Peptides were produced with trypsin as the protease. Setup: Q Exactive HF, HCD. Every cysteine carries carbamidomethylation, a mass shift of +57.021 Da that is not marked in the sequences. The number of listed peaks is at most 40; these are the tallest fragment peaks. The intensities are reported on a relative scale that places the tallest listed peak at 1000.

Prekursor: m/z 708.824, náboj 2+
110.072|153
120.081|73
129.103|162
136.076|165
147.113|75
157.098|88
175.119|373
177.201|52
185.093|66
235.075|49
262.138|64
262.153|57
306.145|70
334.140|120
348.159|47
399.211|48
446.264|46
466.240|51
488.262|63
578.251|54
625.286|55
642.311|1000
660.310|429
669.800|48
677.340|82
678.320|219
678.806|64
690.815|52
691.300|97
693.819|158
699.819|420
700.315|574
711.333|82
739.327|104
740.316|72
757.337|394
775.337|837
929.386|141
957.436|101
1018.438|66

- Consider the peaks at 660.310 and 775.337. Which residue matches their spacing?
  Measured gap 115.027 versus residue mass 115.027: a match to asparagine (N) with deamidation.

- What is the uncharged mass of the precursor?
  First m/z − 1.00728, then × 2: 1415.633 Da.

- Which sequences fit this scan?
  SPFRGDN[+0.9840]GWHSR - secure

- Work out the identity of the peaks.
  - 175.119: y1 +R
- 262.153: y2 +S
- 399.211: y3 +H
- 642.311: y5 +GW
- 757.337: y6 +N[+0.9840]
- 929.386: y8 +GD
- 185.093: b2 +SP
- 488.262: b4 +FR
- 660.310: b6 +GD
- 775.337: b7 +N[+0.9840]
- 1018.438: b9 +GW
- 578.251: b10++ +H
- 625.286: y5-NH3
- 739.327: y6-H2O
- 740.316: y6-NH3
- 157.098: a2
- 699.819: precursor-H2O++
- 700.315: precursor-NH3++
- 110.072: imm(H)
- 120.081: imm(F)

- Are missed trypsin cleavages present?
  n = 1; after R4.

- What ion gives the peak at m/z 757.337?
  The annotation at m/z 757.337 is y6, which stands for the last 6 residues (NGWHSR), charge 1+.

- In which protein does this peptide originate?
  DELTA-actitoxin-Afr1a (B9W5G6), residues 141 to 152 (shared; other genes: 1).

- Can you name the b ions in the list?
  b2, b4, b6, b7, b9 and b10.